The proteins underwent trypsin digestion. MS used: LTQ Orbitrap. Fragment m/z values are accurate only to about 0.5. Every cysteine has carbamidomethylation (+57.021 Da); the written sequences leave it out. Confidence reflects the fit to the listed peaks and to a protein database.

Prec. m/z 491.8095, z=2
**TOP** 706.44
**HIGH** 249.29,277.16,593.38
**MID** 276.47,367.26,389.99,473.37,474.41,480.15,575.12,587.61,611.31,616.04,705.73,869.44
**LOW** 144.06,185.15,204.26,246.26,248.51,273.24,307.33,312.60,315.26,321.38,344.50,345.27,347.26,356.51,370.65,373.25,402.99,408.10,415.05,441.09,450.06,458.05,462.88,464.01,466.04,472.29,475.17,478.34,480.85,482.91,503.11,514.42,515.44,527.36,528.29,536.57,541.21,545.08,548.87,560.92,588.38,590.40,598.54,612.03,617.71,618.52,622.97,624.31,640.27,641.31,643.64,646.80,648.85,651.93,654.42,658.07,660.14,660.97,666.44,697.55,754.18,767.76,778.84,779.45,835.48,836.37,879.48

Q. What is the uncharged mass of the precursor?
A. 981.604 Da, calculated as (m/z − 1.00728) × 2.

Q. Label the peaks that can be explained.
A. 204.26 is y2 +GK, 367.26 is y3 +Y, 480.15 is y4 +L, 593.38 is y5 +L, 706.44 is y6 +L, 869.44 is y7 +Y, 277.16 is b2 +LY, 389.99 is b3 +L, 779.45 is b6 +LLY, 249.29 is a2

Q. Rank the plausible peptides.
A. LYLLLYGK, 0.99

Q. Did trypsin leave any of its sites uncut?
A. Zero missed sites.